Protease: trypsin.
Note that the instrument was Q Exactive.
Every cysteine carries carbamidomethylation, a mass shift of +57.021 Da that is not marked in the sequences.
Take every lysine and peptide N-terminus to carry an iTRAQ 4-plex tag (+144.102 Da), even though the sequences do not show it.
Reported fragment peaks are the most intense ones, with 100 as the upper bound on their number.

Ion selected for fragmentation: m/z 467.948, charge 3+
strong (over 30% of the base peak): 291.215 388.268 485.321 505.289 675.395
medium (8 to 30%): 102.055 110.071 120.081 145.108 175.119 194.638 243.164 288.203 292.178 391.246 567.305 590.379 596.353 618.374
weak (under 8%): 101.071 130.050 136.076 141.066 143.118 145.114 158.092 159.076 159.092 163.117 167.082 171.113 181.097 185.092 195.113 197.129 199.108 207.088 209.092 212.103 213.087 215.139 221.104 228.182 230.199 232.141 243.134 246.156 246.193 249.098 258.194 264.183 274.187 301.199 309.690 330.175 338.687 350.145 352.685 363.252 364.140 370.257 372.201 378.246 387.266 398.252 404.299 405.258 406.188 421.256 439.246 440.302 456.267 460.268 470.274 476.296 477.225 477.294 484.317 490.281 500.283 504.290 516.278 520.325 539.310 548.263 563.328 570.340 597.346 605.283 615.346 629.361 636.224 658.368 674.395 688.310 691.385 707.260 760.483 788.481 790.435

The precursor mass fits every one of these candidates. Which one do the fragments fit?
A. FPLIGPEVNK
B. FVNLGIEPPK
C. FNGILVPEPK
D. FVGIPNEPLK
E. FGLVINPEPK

Candidate B, FVNLGIEPPK. Tally of matched b and y ions: 3 for A, 11 for B, 5 for C, 5 for D and 6 for E.

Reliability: confident, 99%
Fragment annotation:
102.055,Imm-E
120.081,Imm-F
143.118,internal LG-CO
145.108,tag ion
171.113,internal LG
194.638,y2++
195.113,internal PP
215.139,internal IE-CO
243.134,internal IE
243.164,y3++
264.183,a1+
274.187,y1-NH3+
291.215,y1+
292.178,b1+
363.252,a2+
370.257,y2-H2O+
388.268,y2+
391.246,b2+
477.294,a3+
485.321,y3+
505.289,b3+
590.379,a4+
596.353,y4-H2O+
618.374,b4+
658.368,b5-NH3+
675.395,b5+
760.483,a6+
788.481,b6+